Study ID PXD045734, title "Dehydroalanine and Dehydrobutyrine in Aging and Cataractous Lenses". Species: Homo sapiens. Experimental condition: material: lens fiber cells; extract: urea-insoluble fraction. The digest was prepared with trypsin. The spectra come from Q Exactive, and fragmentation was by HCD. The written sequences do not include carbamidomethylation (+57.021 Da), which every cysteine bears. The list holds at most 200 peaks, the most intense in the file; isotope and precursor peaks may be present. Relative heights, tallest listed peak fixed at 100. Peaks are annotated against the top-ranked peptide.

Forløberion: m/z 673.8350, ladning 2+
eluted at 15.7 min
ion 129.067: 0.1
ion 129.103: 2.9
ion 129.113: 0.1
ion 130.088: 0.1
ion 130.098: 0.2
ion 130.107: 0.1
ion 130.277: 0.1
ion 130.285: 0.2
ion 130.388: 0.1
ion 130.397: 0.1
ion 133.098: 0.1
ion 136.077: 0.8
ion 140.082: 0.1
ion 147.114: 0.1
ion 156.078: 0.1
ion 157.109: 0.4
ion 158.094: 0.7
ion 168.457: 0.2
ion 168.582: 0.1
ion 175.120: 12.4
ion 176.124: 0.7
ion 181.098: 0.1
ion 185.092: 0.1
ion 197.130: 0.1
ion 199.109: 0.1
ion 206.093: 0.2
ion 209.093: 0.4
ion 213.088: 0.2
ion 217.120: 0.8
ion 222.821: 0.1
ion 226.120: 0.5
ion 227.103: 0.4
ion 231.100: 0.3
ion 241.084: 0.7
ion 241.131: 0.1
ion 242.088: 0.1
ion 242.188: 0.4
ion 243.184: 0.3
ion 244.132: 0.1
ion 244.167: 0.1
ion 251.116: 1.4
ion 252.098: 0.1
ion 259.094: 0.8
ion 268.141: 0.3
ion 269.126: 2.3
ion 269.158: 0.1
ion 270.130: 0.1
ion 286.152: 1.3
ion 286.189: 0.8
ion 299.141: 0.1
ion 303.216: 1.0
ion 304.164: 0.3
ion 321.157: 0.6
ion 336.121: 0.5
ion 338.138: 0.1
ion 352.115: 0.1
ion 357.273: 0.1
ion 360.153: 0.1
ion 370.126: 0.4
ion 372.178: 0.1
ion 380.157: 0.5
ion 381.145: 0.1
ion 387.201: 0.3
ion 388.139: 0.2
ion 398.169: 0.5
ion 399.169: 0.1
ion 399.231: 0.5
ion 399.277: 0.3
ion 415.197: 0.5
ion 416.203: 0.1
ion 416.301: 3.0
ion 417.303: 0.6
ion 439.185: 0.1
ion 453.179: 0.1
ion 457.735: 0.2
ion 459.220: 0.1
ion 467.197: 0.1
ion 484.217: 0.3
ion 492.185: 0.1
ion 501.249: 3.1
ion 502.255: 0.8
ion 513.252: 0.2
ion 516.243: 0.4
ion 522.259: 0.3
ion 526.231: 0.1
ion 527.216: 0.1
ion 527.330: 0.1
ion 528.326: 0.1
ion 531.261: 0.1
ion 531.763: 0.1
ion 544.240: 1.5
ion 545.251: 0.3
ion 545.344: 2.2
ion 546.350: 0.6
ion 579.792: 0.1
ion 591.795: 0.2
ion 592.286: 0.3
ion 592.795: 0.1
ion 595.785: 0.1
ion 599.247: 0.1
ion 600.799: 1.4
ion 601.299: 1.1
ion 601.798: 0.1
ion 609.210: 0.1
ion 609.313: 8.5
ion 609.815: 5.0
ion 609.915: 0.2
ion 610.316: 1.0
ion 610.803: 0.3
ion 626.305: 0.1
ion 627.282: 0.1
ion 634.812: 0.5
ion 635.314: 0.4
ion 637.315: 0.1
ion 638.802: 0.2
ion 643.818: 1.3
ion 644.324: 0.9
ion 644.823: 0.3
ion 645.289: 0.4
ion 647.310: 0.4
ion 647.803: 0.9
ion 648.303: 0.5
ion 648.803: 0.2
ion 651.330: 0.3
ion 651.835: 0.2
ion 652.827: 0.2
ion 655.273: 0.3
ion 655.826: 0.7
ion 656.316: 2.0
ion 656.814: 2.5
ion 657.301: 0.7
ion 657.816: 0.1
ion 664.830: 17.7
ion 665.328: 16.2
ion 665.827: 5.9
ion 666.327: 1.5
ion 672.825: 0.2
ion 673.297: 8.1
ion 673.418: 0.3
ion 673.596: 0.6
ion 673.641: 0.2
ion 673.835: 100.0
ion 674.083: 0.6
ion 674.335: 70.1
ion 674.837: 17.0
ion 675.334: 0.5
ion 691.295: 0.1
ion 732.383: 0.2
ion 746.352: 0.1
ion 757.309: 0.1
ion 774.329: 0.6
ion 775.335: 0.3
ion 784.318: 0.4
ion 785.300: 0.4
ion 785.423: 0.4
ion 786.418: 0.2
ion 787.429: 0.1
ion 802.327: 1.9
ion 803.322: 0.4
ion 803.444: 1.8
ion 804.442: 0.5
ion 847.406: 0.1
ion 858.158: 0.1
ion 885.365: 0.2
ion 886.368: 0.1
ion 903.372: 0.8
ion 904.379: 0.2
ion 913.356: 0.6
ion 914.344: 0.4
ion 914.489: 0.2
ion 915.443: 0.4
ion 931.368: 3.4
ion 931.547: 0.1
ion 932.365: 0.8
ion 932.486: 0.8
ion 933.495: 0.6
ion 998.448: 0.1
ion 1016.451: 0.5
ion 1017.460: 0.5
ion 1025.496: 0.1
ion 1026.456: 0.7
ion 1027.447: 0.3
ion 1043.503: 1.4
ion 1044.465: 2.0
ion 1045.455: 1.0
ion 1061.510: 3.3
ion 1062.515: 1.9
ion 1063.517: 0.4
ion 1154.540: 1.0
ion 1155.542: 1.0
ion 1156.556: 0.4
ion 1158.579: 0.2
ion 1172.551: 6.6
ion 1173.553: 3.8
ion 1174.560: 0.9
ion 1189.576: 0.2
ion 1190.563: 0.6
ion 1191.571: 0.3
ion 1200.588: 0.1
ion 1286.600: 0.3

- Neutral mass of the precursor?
  Using (m/z − 1.00728) × 2, the mass is 1345.655 Da.

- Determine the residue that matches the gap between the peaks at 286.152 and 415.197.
  Taking the difference yields 129.045, in agreement with glutamate (E), residue mass 129.043.

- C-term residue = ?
  Arginine, written R.

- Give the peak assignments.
  673.835 p++, 674.335 p++ 13C, 664.830 p-H2O++, 674.837 p++ 13C2, 665.328 p-H2O++ 13C, 175.120 y1, 609.313 y9++, 1172.551 b9, 665.827 p-H2O++ 13C2, 609.815 y9++ 13C, 1173.553 b9 13C, 931.368 b7, 1061.510 y8, 416.301 y3, 269.126 b2-NH3, 545.344 y4, 802.327 b6, 1062.515 y8 13C, 666.327 p-H2O++ 13C3, 544.240 b4, 600.799 y9-NH3++, 1043.503 y8-H2O, 286.152 b2, 601.299 y9-NH3++ 13C, 1154.540 b9-H2O, 1155.542 b9-H2O 13C, 303.216 y2, 610.316 y9++ 13C2, 1174.560 b9 13C2, 903.372 a7, 286.189 y2-NH3, 259.094 internal EE, 932.365 b7 13C, 176.124 y1 13C, 158.094 y1-NH3, 241.084 internal EE-H2O, 417.303 y3 13C, 774.329 a6, 913.356 b7-H2O, 546.350 y4 13C, 398.169 b3-NH3, 415.197 b3, 675.334 p++ 13C3, 370.126 internal EEE-H2O, 157.109 y1-H2O, 785.423 y6-H2O, 914.344 b7-NH3, 242.188 internal LK, 785.300 b6-NH3, 516.243 a4, 784.318 b6-H2O, 1063.517 y8 13C2, 915.443 y7-NH3, 387.201 a3, 268.141 b2-H2O, 399.277 y3-NH3, 522.259 y8-H2O++, 231.100 internal EE-CO, 655.273 b5-H2O, 775.335 a6 13C, 388.139 internal EEE, 904.379 a7 13C, 457.735 y7-H2O++, 527.216 b4-NH3, 526.231 b4-H2O, 601.798 y9-NH3++ 13C2, 270.130 b2-NH3 13C, 527.330 y4-H2O, 129.113 imm R, 1200.588 y9-NH3, 531.261 y8++, 531.763 y8++ 13C, 399.169 b3-NH3 13C, 372.178 internal EQ[+0.9840]L, 416.203 b3 13C, 242.088 internal EE-H2O 13C

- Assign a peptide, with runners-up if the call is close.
  EREEEEQ[+0.9840]LKR (very strong, 99%)

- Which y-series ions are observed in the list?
  y1, y2, y3, y4, y8 and y9.

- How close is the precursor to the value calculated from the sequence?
  Expected m/z 673.8310; deviation +6.0 ppm.

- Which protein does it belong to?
  Gap junction alpha-3 protein (GJA3, Q9Y6H8), residues 108 to 117.

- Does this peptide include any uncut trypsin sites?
  2 found, after R2 and K9.